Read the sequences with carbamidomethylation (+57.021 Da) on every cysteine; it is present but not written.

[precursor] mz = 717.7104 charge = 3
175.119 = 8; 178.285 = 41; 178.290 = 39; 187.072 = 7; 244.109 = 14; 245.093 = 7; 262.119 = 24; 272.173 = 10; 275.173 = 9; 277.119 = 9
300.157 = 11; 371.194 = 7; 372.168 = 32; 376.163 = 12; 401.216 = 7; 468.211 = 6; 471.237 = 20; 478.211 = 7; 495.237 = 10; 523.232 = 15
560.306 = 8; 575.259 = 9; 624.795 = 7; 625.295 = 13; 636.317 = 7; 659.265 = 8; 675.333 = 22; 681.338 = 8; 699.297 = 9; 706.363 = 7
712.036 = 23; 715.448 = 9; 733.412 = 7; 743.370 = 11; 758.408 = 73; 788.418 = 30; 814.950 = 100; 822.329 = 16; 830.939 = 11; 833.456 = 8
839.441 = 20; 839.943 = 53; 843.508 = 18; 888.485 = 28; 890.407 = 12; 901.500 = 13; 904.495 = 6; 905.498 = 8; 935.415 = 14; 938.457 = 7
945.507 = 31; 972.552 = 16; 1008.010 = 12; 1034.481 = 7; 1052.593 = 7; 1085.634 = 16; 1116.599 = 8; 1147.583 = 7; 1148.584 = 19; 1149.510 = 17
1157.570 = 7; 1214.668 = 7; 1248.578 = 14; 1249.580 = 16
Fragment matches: 175.12 y1 | 715.45 y6 | 843.51 y8 | 972.55 y9 | 1085.63 y10 | 758.41 y14(2+) | 814.95 y15(2+) | 888.49 y16(2+) | 945.51 y17(2+) | 262.12 b2 | 376.16 b3 | 523.23 b4 | 636.32 b5 | 244.11 b2-H2O | 245.09 b2-NH3 | 495.24 a4 | 712.04 precursor-NH3(3+) | 300.16 int. LEG | 371.19 int. LEGA
Putative peptide: FNNFIN[Deamidated]DSLLEGAIDALKR
Match confidence: 90%
Next best: none in contention
Elemental formula: C96H151N25O31
Precursor error: +4.0 ppm
Matched intensity: 41%
Species: Escherichia coli
Stretches of unproven order: F1-N2, N6-L9, G12-A13, I14-K18

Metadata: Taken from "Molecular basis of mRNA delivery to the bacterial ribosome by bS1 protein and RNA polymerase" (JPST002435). This one is from Escherichia coli. Experimental condition: fraction: peptide SEC fraction 8. Peptides were generated by digestion with trypsin. Recorded with HCD fragmentation (instrument: Orbitrap Fusion Lumos).